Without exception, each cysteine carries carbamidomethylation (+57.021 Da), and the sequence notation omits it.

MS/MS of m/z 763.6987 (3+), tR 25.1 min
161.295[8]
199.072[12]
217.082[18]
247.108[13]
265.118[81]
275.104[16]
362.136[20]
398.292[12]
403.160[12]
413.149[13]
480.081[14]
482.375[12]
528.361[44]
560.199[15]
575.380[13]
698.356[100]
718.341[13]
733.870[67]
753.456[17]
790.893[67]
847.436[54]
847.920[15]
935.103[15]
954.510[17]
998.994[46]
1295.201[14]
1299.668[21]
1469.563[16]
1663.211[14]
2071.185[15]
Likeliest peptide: EYSSELNAPSQESDSHPRKK
Match confidence: 0.90
Mods: none
Formula: C95H149N29O37
Mass error: +3.2 ppm
Protein match: RNA-binding protein 25 (RBM25, P49756)
Order not shown by the fragments: E1-Y2, S3-E5, P9-E12, S13-H16, P17-K20
Marked peaks:
161.295[8] = n/a
199.072[12] = internal SE-H2O
217.082[18] = internal SE
247.108[13] = n/a
265.118[81] = a2
275.104[16] = b2-H2O
362.136[20] = b3-H2O
398.292[12] = n/a
403.160[12] = n/a
413.149[13] = n/a
480.081[14] = n/a
482.375[12] = n/a
528.361[44] = y4
560.199[15] = n/a
575.380[13] = n/a
698.356[100] = y12++
718.341[13] = n/a
733.870[67] = y13++
753.456[17] = n/a
790.893[67] = y14++
847.436[54] = y15++
847.920[15] = n/a
935.103[15] = n/a
954.510[17] = y8
998.994[46] = y18++
1295.201[14] = n/a
1299.668[21] = n/a
1469.563[16] = n/a
1663.211[14] = n/a
2071.185[15] = n/a

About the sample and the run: Species of origin: Homo sapiens. Experimental condition: strain: U2OS; treatment: hydroxyurea; time: 2 h; extract: His10-SUMO-2 conjugate purification (denaturing). Proteolysis was carried out with trypsin. Frag. method: HCD.